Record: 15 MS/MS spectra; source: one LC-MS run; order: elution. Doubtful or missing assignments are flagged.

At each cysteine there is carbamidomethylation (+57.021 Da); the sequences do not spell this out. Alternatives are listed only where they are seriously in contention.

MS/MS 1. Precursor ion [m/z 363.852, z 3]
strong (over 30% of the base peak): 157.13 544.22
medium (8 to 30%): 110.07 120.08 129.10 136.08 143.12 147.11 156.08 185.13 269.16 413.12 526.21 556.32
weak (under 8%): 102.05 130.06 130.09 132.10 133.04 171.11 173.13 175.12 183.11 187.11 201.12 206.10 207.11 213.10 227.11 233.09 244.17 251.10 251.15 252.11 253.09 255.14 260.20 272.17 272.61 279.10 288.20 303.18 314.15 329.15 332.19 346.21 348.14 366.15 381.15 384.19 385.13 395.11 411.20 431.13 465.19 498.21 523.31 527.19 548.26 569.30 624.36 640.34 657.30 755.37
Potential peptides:
#1 HNNLSLPSAH - 80%
Peak identities:
m/z 110.07: immonium H
m/z 156.08: y1
m/z 206.10: y4++
m/z 227.11: y2
m/z 252.11: b2
m/z 314.15: y3
m/z 348.14: b3-H2O
m/z 411.20: y4
m/z 548.26: b5-H2O

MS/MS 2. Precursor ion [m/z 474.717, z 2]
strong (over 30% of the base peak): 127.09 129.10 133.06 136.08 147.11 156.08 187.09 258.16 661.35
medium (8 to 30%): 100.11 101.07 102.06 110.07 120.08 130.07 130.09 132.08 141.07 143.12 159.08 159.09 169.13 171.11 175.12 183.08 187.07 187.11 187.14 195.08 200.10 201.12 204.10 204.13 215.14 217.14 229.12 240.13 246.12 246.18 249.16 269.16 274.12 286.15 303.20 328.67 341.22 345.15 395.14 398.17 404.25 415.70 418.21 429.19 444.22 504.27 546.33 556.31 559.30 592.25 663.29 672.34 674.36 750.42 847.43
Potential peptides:
#1 ADVAYCIH - 90%
Explained intensity: 21%; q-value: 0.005; Order not shown by the fragments: A1-D2
Peak identities:
m/z 110.07: immonium H
m/z 136.08: immonium Y
m/z 156.08: y1
m/z 159.08: a2
m/z 187.07: b2
m/z 269.16: y2
m/z 395.14: AYC internal
m/z 429.19: y3
m/z 592.25: y4
m/z 663.29: y5

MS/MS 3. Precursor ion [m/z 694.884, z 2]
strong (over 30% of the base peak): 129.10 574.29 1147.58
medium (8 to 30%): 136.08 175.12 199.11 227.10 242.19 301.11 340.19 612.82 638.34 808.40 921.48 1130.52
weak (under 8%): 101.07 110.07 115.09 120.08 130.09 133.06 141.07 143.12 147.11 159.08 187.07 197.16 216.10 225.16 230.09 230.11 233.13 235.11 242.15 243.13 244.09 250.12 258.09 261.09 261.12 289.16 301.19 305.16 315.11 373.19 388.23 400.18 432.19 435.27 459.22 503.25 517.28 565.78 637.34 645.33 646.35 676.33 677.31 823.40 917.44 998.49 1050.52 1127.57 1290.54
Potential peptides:
#1 LKPELYQEVNR - 99%
Explained intensity: 40%; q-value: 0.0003; Order not shown by the fragments: none
Peak identities:
m/z 101.07: immonium Q
m/z 136.08: immonium Y
m/z 175.12: y1
m/z 225.16: b2-NH3
m/z 242.19: b2
m/z 289.16: y2
m/z 340.19: PEL internal
m/z 388.23: y3
m/z 503.25: PELY internal
m/z 517.28: y4
m/z 565.78: y9-NH3++
m/z 574.29: y9++
m/z 638.34: y10++
m/z 645.33: y5
m/z 808.40: y6
m/z 921.48: y7
m/z 1050.52: y8
m/z 1147.58: y9

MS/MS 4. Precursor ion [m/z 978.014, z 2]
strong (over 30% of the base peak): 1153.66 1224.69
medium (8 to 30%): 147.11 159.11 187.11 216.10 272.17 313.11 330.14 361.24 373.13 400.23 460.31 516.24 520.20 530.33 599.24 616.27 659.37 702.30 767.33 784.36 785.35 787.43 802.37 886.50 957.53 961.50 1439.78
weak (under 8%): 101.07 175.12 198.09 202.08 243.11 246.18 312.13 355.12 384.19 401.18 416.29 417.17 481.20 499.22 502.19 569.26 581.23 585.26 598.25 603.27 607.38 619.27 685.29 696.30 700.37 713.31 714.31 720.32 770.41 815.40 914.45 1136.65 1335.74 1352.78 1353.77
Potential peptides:
#1 SVSQNSQAPVAVQENGLVK - 99%
Explained intensity: 64%; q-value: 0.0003; Species: Arabidopsis thaliana; Order not shown by the fragments: S1-V2, S3-N5, P9-V10, G16-L17
Peak identities:
m/z 101.07: immonium Q
m/z 147.11: y1
m/z 159.11: a2
m/z 187.11: b2
m/z 198.09: SQ-H2O internal
m/z 202.08: NS internal
m/z 216.10: SQ internal
m/z 243.11: QN internal
m/z 246.18: y2
m/z 312.13: SQN-H2O internal
m/z 330.14: SQN internal
m/z 384.19: b4-H2O
m/z 401.18: NSQA internal
m/z 416.29: y4
m/z 417.17: SQNS internal
m/z 499.22: b5-NH3
m/z 516.24: b5
m/z 530.33: y5
m/z 585.26: b6-H2O
m/z 603.27: b6
m/z 659.37: y6
m/z 713.31: b7-H2O
m/z 714.31: b7-NH3
m/z 770.41: y7-NH3
m/z 784.36: b8-H2O
m/z 785.35: b8-NH3
m/z 787.43: y7
m/z 802.37: b8
m/z 886.50: y8
m/z 957.53: y9
m/z 1153.66: y11
m/z 1224.69: y12
m/z 1439.78: y14

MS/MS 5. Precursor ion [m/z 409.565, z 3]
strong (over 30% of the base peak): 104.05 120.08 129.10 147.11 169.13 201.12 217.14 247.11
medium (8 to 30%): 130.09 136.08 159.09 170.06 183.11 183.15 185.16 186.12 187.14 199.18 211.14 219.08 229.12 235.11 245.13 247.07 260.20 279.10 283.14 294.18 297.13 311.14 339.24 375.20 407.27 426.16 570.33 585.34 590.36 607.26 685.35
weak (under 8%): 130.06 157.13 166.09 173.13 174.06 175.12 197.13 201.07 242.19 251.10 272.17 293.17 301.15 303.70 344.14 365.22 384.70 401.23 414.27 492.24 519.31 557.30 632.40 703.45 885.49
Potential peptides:
#1 LDLDGKPIKPM - 85%
Explained intensity: 24%; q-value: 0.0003; Order not shown by the fragments: D4-K6, P7-I8, P10-M11
Peak identities:
m/z 104.05: immonium M
m/z 201.12: a2
m/z 229.12: b2
m/z 247.11: y2
m/z 293.17: y5++
m/z 301.15: DGK internal
m/z 339.24: KPI internal
m/z 344.14: DLD internal
m/z 375.20: y3
m/z 557.30: y10++
m/z 585.34: y5
m/z 885.49: y8

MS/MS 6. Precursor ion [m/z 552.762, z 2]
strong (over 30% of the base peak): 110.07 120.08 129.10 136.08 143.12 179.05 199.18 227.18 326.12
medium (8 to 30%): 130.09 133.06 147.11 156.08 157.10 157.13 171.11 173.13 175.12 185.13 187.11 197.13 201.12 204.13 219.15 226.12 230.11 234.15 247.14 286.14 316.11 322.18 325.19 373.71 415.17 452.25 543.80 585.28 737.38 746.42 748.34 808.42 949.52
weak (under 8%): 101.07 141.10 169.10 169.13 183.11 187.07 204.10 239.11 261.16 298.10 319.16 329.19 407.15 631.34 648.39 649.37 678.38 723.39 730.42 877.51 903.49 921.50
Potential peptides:
#1 GIDAYGIVCH - 95%
Explained intensity: 24%; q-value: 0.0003; Order not shown by the fragments: G1-I2, G6-I7
Peak identities:
m/z 110.07: immonium H
m/z 136.08: immonium Y
m/z 143.12: a2
m/z 156.08: y1
m/z 171.11: b2
m/z 286.14: b3
m/z 298.10: y2-H2O
m/z 316.11: y2
m/z 407.15: DAYG internal
m/z 415.17: y3
m/z 585.28: y5
m/z 748.34: y6

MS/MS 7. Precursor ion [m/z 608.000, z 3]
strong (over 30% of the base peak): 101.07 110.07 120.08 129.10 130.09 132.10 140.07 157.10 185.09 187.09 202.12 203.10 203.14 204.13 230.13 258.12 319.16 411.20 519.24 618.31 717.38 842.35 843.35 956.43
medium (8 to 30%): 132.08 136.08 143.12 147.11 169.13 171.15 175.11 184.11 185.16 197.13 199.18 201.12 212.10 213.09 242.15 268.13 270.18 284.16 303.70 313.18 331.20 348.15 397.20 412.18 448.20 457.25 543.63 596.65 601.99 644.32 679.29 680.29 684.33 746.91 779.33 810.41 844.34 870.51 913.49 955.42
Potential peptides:
#1 QTTSNLGHLNKPSIQAL - 70%
Peak identities:
m/z 101.07: a1
m/z 110.07: immonium H
m/z 132.10: y1
m/z 202.12: a2
m/z 203.14: y2
m/z 212.10: b2-H2O
m/z 213.09: b2-NH3
m/z 313.18: y3-H2O
m/z 331.20: y3
m/z 411.20: b8-H2O++
m/z 601.99: parent-H2O+++
m/z 684.33: b7-H2O
m/z 870.51: y8

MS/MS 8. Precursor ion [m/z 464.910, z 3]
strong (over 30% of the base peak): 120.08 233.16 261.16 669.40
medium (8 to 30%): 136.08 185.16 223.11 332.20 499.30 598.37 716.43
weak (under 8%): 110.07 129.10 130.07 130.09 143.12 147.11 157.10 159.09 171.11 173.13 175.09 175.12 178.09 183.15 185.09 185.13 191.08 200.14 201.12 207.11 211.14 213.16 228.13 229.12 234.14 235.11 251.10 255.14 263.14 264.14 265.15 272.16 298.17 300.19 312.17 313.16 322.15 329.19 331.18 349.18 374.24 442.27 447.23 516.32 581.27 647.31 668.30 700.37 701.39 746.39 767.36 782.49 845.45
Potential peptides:
#1 SYSPIVVHFESK - 70%
Peak identities:
m/z 110.07: immonium H
m/z 120.08: immonium F
m/z 129.10: y1-H2O
m/z 130.09: y1-NH3
m/z 136.08: immonium Y
m/z 147.11: y1
m/z 223.11: a2
m/z 234.14: y2
m/z 251.10: b2
m/z 298.17: SPI internal
m/z 647.31: y5
m/z 746.39: y6
m/z 845.45: y7

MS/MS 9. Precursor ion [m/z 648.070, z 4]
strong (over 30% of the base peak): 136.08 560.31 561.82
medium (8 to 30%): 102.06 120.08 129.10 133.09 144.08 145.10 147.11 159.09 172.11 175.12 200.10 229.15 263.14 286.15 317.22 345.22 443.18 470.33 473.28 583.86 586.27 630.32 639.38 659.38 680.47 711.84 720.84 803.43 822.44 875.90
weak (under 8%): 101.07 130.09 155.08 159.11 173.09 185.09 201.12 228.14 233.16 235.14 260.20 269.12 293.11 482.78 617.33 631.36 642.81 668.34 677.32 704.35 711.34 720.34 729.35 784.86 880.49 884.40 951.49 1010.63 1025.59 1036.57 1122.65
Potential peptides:
#1 QAPMGTGTHHAVLSSYEYVSQGLR - 90%
Explained intensity: 45%; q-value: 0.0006; Order not shown by the fragments: Q1-A2, P3-Y16, G22-L23
Peak identities:
m/z 101.07: a1
m/z 102.06: immonium E
m/z 136.08: immonium Y
m/z 172.11: a2
m/z 175.12: y1
m/z 200.10: b2
m/z 201.12: LS internal
m/z 235.14: YV-CO internal
m/z 263.14: YV internal
m/z 293.11: YE internal
m/z 345.22: y3
m/z 473.28: y4
m/z 560.31: y5
m/z 642.81: b13-NH3++
m/z 659.38: y6
m/z 677.32: b19+++
m/z 729.35: b15-H2O++
m/z 822.44: y7
m/z 875.90: b17-NH3++
m/z 884.40: b17++
m/z 951.49: y8

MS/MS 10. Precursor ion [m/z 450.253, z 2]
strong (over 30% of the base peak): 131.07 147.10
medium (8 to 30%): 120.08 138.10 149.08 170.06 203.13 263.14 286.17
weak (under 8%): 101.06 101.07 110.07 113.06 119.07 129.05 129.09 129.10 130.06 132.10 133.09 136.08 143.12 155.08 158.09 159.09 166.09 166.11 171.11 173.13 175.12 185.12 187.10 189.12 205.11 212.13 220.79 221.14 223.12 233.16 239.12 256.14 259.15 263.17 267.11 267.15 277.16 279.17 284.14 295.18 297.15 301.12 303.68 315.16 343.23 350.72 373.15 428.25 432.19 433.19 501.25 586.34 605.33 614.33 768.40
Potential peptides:
#1 KGEWLPGL - 65%
Peak identities:
m/z 132.10: y1
m/z 159.09: immonium W
m/z 171.11: y2-H2O
m/z 189.12: y2
m/z 286.17: y3
m/z 297.15: b3-H2O
m/z 315.16: b3
m/z 501.25: b4
m/z 586.34: a5
m/z 614.33: b5
m/z 768.40: b7

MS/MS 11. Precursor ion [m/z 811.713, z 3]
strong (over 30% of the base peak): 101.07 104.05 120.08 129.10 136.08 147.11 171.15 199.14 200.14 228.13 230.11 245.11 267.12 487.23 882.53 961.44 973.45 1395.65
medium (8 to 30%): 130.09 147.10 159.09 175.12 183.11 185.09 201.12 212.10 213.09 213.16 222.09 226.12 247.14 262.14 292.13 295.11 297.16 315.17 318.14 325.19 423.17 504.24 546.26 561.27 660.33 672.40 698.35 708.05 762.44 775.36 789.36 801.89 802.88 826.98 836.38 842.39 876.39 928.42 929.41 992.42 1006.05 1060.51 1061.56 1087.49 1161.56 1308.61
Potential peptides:
#1 VVYSYTEMSSVVNPSGWQENR isolated at M+1 - 90%
Explained intensity: 28%; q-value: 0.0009; Order not shown by the fragments: Y3-E7, S9-V12, G16-W17, Q18-N20
Peak identities:
m/z 101.07: immonium Q
m/z 104.05: immonium M
m/z 136.08: immonium Y
m/z 159.09: immonium W
m/z 171.15: a2
m/z 175.12: y1
m/z 199.14: b2
m/z 487.23: y8++
m/z 546.26: y4
m/z 789.36: y6
m/z 842.39: b7
m/z 876.39: y7
m/z 973.45: b8
m/z 1087.49: y9

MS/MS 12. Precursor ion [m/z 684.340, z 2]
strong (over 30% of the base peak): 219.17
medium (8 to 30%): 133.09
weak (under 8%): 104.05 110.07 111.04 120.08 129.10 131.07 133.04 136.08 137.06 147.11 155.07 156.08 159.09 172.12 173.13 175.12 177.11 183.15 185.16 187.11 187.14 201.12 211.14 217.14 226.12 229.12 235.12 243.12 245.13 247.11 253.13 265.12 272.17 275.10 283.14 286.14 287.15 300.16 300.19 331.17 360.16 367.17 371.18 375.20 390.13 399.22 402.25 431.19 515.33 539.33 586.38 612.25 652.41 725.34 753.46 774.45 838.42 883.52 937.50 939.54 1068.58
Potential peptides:
#1 MLDAVLLNMNPH - 90%
Explained intensity: 16%; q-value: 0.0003; Order not shown by the fragments: M1-L2, N8-M9
Peak identities:
m/z 104.05: immonium M
m/z 110.07: immonium H
m/z 156.08: y1
m/z 217.14: a2
m/z 235.12: y2-H2O
m/z 245.13: b2
m/z 253.13: y2
m/z 360.16: b3
m/z 367.17: y3
m/z 431.19: b4
m/z 612.25: y5
m/z 725.34: y6
m/z 838.42: y7
m/z 937.50: y8

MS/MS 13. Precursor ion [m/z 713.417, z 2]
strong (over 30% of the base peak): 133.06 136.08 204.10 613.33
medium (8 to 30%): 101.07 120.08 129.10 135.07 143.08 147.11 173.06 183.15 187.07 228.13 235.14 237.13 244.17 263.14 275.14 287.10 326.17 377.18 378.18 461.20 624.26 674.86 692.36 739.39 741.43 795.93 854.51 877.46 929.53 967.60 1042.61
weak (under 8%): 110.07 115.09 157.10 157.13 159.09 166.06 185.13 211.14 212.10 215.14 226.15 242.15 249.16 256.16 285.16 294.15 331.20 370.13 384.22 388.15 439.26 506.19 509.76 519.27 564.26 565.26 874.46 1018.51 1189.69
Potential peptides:
#1 VGVQIQEDLALLK - 70%
Peak identities:
m/z 101.07: immonium Q
m/z 129.10: a2
m/z 147.11: y1
m/z 157.10: b2
m/z 256.16: b3
m/z 384.22: b4
m/z 929.53: y8
m/z 1042.61: y9

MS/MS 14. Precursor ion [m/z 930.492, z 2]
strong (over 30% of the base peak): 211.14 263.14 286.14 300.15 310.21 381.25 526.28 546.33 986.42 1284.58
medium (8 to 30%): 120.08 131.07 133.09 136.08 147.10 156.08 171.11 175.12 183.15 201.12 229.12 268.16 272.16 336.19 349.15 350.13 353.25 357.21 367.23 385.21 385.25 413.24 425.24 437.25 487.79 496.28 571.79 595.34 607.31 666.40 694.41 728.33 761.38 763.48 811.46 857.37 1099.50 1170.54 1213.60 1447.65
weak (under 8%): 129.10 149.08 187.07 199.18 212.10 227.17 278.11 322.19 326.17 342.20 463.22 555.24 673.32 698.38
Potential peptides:
#1 RELDALLSDEALATVPF - 50%
Peak identities:
m/z 120.08: immonium F
m/z 263.14: y2
m/z 571.79: b10++
m/z 607.31: b11++
m/z 698.38: b6
m/z 811.46: b7
m/z 1213.60: b11

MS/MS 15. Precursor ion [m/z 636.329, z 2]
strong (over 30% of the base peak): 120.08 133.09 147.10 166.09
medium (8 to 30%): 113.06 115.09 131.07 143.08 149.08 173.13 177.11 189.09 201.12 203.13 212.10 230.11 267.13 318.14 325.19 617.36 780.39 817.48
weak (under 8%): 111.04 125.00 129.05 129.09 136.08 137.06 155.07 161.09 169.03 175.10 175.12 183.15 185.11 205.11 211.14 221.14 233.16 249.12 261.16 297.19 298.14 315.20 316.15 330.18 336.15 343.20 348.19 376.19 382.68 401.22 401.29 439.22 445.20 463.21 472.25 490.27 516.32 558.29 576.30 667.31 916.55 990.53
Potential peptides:
#1 AASLFLDSISTF - 99%
Explained intensity: 33%; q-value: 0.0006; Species: Arabidopsis thaliana; Order not shown by the fragments: L6-S10
Peak identities:
m/z 115.09: a2
m/z 120.08: immonium F
m/z 143.08: b2
m/z 166.09: y1
m/z 212.10: b3-H2O
m/z 230.11: b3
m/z 249.12: y2-H2O
m/z 267.13: y2
m/z 298.14: LDS-H2O internal
m/z 315.20: a4
m/z 316.15: LDS internal
m/z 325.19: b4-H2O
m/z 330.18: SLF-H2O internal
m/z 336.15: y3-H2O
m/z 343.20: b4
m/z 348.19: SLF internal
m/z 376.19: FLD internal
m/z 472.25: b5-H2O
m/z 490.27: b5

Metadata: The sample is from Arabidopsis thaliana. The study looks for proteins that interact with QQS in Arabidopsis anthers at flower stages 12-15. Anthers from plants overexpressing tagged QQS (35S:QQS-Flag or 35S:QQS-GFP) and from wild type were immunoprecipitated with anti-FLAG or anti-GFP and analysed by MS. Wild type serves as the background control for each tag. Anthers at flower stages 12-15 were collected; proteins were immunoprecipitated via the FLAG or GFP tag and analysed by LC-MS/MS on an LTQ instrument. Conditions of this sample: material: anthers; time: flower stage 12-15; genotype: wild type; extract: anti-FLAG immunoprecipitation. Protease used: trypsin. The fragmentation method was HCD, and the measurements were made on LTQ.